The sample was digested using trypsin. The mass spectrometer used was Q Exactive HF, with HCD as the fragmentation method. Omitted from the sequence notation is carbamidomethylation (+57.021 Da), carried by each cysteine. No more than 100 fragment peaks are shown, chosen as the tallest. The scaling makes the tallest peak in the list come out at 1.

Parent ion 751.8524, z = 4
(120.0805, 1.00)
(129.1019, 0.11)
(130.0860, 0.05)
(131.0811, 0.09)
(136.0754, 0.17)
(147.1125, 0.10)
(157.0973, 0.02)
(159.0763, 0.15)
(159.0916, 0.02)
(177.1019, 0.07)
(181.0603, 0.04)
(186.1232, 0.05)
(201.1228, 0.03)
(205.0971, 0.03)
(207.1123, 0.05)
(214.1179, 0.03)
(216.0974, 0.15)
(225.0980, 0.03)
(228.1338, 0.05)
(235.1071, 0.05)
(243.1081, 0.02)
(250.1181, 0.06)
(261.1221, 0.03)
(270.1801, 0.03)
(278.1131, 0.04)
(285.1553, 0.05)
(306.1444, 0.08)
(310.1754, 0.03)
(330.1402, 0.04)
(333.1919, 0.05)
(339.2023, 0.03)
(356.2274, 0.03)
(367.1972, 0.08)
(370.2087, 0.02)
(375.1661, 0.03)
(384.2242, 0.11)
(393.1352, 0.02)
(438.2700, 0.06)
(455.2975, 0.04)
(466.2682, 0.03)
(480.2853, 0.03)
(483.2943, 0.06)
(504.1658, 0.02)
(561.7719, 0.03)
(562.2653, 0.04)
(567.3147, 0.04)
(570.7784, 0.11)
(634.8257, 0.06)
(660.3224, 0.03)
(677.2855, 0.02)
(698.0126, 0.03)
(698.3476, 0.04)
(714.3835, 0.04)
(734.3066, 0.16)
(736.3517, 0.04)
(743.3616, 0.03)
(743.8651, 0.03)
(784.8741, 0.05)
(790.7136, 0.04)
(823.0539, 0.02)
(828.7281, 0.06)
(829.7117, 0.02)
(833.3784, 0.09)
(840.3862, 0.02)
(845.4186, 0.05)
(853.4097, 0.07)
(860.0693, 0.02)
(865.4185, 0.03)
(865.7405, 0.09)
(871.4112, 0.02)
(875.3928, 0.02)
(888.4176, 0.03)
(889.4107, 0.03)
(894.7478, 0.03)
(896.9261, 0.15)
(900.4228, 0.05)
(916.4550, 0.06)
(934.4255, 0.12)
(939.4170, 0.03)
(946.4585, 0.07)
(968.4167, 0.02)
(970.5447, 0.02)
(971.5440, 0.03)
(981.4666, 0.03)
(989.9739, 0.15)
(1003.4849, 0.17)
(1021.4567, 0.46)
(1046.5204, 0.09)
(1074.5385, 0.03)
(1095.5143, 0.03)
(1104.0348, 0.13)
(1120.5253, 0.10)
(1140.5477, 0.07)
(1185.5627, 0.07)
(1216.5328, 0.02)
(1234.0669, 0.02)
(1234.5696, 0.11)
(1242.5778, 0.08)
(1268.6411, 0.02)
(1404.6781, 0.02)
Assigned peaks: 147.1125 (y1), 310.1754 (y2), 367.1972 (y3), 480.2853 (y4), 567.3147 (y5), 714.3835 (y6), 845.4186 (y7), 916.4550 (y8), 1003.4849 (y9), 1140.5477 (y10), 570.7784 (y10(2+)), 1268.6411 (y11), 634.8257 (y11(2+)), 784.8741 (y14(2+)), 853.4097 (y15(2+)), 896.9261 (y16(2+)), 946.4585 (y17(2+)), 989.9739 (y18(2+)), 660.3224 (y18(3+)), 1046.5204 (y19(2+)), 698.0126 (y19(3+)), 1104.0348 (y20(2+)), 736.3517 (y20(3+)), 1185.5627 (y21(2+)), 790.7136 (y21(3+)), 1242.5778 (y22(2+)), 828.7281 (y22(3+)), 871.4112 (y23(3+)), 900.4228 (y24(3+)), 159.0763 (b2), 306.1444 (b3), 129.1019 (y1-18), 130.0860 (y1-17), 561.7719 (y10-18(2+)), 562.2653 (y10-17(2+)), 888.4176 (y16-17(2+)), 981.4666 (y18-17(2+)), 1095.5143 (y20-17(2+)), 1234.0669 (y22-17(2+)), 375.1661 (b4-18), 131.0811 (a2), 177.1019 (GF-28 internal), 201.1228 (LS internal), 205.0971 (GF internal), 207.1123 (FS-28 internal), 216.0974 (SQ internal), 225.0980 (SH internal), 235.1071 (FS internal), 243.1081 (QN internal), 250.1181 (NY-28 internal), 278.1131 (NY internal), 330.1402 (SQN internal), 120.0805 (imm(F)), 136.0754 (imm(Y)), 698.3476 (y19(3+) 13C)
Interpretation: TGFSQNYDLSVSHANDKHSAMFSLGYK [99%]
PTMs: none
Calculated mass: 3003.3821 Da